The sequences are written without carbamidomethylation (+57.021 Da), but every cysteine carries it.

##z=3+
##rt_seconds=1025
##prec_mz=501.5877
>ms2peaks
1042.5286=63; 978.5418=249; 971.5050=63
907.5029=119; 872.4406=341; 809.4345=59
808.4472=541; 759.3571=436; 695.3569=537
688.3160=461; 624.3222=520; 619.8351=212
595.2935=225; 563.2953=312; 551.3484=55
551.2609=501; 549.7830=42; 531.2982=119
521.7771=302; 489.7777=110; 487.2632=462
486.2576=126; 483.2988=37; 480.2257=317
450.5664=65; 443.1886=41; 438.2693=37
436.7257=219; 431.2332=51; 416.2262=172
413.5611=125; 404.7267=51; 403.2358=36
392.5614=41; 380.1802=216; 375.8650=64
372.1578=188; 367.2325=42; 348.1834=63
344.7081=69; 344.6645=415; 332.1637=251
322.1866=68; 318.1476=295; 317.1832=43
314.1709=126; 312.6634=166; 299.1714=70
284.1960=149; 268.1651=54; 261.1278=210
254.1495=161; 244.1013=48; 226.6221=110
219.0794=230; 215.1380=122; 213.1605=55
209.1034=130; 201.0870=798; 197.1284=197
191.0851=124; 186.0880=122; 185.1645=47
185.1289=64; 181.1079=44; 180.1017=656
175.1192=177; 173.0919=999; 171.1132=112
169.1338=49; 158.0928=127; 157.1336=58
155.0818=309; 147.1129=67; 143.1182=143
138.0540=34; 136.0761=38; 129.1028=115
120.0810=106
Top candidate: AELM(ox)AVLAHAGM(ox)TR, probability 0.99
Modifications: oxidation on M4 and oxidation on M12; Formula: C62H107N19O20S2; Monoisotopic mass: 1501.7381 Da; Mass error: +2.1 ppm; Bond coverage: 10 of 13; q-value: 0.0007; Neutral mass: 1501.741 Da; Residues the ladder does not order: A1-E2, G11-T13
Peak assignments: internal AV-CO at 143.1182; internal LA-CO at 157.1336; y1-NH3 at 158.0928; internal AV at 171.1132; a2 at 173.0919; y1 at 175.1192; internal AH-CO at 181.1079; internal LA at 185.1289; internal VL-CO at 185.1645; internal M(ox)A-CO at 191.0851; b2 at 201.0870; internal AH at 209.1034; internal VL at 213.1605; internal M(ox)A at 219.0794; internal LM(ox) at 261.1278; internal AVL at 284.1960; y6-CH4SO++ at 312.6634; b3 at 314.1709; internal M(ox)AV at 318.1476; internal LAH at 322.1866; internal LM(ox)A at 332.1637; y6++ at 344.6645; y7-CH4SO++ at 348.1834; y7++ at 380.1802; y8-CH4SO++ at 404.7267; y4-CH4SO at 416.2262; internal LM(ox)AV at 431.2332; y8++ at 436.7257; y4 at 480.2257; y9++ at 486.2576; y5-CH4SO at 487.2632; y10-CH4SO++ at 489.7777; y10++ at 521.7771; y5 at 551.2609; y11-CH4SO++ at 563.2953; y11++ at 595.2935; y6-CH4SO at 624.3222; y6 at 688.3160; y7-CH4SO at 695.3569; y7 at 759.3571; y8-CH4SO at 808.4472; y8 at 872.4406; y9 at 971.5050; y10-CH4SO at 978.5418

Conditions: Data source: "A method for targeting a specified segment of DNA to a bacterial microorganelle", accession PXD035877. The sample was prepared from Escherichia coli. Conditions of this sample: strain: JW0336 (Keio collection, lacI deletion); material: affinity-purified Pdu microcompartments; treatment: L-arabinose induction; dose: 0.4% L-arabinose; time: 1 h induction; medium: M9 minimal medium with 0.2% glucose; extract: SDS-PAGE gel band tryptic digest; method: nanoLC C18, solariX XR FT-ICR, HCD MS/MS. The protease here was trypsin. The method of fragmentation was HCD.